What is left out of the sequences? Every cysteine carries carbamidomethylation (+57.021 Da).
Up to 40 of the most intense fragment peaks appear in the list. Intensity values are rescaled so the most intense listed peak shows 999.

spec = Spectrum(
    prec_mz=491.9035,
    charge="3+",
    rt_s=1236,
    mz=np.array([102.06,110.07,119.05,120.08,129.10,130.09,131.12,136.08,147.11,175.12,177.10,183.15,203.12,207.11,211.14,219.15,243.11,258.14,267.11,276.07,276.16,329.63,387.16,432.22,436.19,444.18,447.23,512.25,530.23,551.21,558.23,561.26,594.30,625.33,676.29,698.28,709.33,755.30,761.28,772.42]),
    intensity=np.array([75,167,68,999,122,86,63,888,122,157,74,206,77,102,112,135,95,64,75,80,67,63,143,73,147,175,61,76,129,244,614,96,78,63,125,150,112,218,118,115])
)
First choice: FVEHATLDEQER
Confidence: highly likely, 90%
Modified residues: none
Molecular formula: C63H96N18O23
Calculated mass: 1472.6896 Da
Precursor error: -0.6 ppm
Share of listed intensity explained: 28%
Neutral mass: 1472.689 Da
Order not shown by the fragments: F1-L7, Q10-E11
Labelled peaks:
  120.08 imm(F)
  110.07 imm(H)
  175.12 y(1)
  219.15 a(2)
  676.29 y(5)
  561.26 y(4)
  102.06 imm(E)
  432.22 y(3)
Probable second peptide in the scan: RDDGNYGFDCEK, charge 3, m/z 492.53; its peaks: y(1) 147.11, y(2) 276.16, b(3) 387.16, y(3) 436.19, b(4) 444.18, y(4) 551.21, b(5) 558.23, y(5) 698.28, y(6) 755.30

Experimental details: The peptides come from proteins digested with trypsin. Peptide fragmentation: HCD.